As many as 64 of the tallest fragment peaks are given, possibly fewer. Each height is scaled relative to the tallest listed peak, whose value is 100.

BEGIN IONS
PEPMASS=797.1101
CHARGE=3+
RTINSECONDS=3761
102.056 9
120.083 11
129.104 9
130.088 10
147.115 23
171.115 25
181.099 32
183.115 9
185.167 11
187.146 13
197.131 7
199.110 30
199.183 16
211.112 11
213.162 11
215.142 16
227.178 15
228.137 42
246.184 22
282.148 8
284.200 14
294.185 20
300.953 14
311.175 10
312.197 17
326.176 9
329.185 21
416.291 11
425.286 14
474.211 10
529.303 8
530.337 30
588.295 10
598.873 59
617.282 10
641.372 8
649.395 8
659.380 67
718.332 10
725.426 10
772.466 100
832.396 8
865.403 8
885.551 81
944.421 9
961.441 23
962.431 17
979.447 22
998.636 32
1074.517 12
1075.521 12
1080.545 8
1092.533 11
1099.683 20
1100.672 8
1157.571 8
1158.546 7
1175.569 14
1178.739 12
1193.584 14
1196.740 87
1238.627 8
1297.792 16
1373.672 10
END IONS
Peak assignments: 147.115 [y1 +K], 246.184 [y2 +V], 416.291 [y4 +GI], 530.337 [y5 +N], 659.380 [y6 +E], 772.466 [y7 +I], 885.551 [y8 +L], 998.636 [y9 +L], 1099.683 [y10 +T], 1196.740 [y11 +P], 598.873 [y11(2+)], 1297.792 [y12 +T], 649.395 [y12(2+)], 228.137 [b2 +LN], 329.185 [b3 +T], 979.447 [b9], 1092.533 [b10 +I], 1193.584 [b11 +T], 129.104 [y1-H2O], 130.088 [y1-NH3], 641.372 [y6-H2O], 211.112 [b2-NH3], 311.175 [b3-H2O], 832.396 [b8-H2O], 961.441 [b9-H2O], 1074.517 [b10-H2O], 1175.569 [b11-H2O], 1373.672 [b13-H2O], 171.115 [internal-GI], 181.099 [internal-TP-H2O], 185.167 [internal-IV-CO], 187.146 [internal-IT-CO], 197.131 [internal-IT-H2O], 199.110 [internal-TP], 199.183 [internal-LL-CO], 213.162 [internal-IV], 215.142 [internal-IT], 227.178 [internal-LL], 294.185 [internal-ITP-H2O], 312.197 [internal-ITP], 102.056 [Imm-E], 120.083 [Imm-F], 1075.521 [b10-H2O+i]
Best hit: LNTFTDGTEITPTLLIENGIVK
How sure: almost certain, 99%
Runners-up: -
Elemental formula: C107H177N25O36 | Precursor mass error: +12.4 ppm | Share of listed intensity explained: 83% | Backbone bonds with an ion: 14 of 21 | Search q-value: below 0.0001 | Measured neutral mass: 2388.308 Da

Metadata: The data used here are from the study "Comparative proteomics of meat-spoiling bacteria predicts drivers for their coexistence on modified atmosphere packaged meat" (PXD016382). Sample conditions: material: bacterial cells; medium: meat simulation medium; time: exponential growth phase. Protein digestion was performed with trypsin. Instrument: Q Exactive HF-X (fragmentation by HCD).